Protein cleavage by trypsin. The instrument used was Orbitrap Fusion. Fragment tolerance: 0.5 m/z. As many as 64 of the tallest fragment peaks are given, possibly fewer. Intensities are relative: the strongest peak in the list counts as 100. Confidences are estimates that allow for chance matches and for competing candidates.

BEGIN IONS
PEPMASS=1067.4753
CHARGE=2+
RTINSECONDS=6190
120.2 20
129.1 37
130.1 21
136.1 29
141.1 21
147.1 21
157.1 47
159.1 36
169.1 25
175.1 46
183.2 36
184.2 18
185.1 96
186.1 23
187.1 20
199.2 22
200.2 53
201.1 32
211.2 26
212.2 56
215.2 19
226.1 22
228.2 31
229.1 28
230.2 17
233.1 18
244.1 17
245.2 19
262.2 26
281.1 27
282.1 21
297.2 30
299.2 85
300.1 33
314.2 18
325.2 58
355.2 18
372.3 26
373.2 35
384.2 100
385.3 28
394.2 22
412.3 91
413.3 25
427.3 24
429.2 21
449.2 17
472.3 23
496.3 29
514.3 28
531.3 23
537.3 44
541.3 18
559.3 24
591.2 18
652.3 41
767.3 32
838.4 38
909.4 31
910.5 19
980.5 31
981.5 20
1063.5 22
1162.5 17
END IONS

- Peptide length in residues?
  19 residues.

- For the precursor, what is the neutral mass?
  Neutral mass: 2132.936 Da; formula: (m/z − 1.00728) × 2.

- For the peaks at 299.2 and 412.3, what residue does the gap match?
  A gap of 113.1 fits leucine or isoleucine (L/I), residue mass 113.1.

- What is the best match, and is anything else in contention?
  SPNIFFSDVM(ox)AAADDFQDK (confidence 0.99)

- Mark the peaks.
  m/z 147.1: y1
m/z 262.2: y2
m/z 537.3: y4
m/z 652.3: y5
m/z 767.3: y6
m/z 838.4: y7
m/z 909.4: y8
m/z 980.5: y9
m/z 185.1: b2
m/z 299.2: b3
m/z 412.3: b4
m/z 559.3: b5
m/z 129.1: y1-H2O
m/z 244.1: y2-H2O
m/z 245.2: y2-NH3
m/z 372.3: y3-H2O
m/z 373.2: y3-NH3
m/z 281.1: b3-H2O
m/z 394.2: b4-H2O
m/z 541.3: b5-H2O
m/z 157.1: a2
m/z 384.2: a4
m/z 531.3: a5
m/z 120.2: immonium F
m/z 413.3: b4 iso1
m/z 910.5: y8 iso1
m/z 981.5: y9 iso1

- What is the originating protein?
  Probable aldehyde dehydrogenase (MSMEI_0879, I7G4D2), residues 268 to 286.

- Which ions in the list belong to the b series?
  b2, b3, b4 and b5.

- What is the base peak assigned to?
  For m/z 384.2, the assignment is a4: the first 4 residues (SPNI), charge 1+, minus CO.

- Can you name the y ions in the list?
  y1, y2, y4, y5, y6, y7, y8 and y9.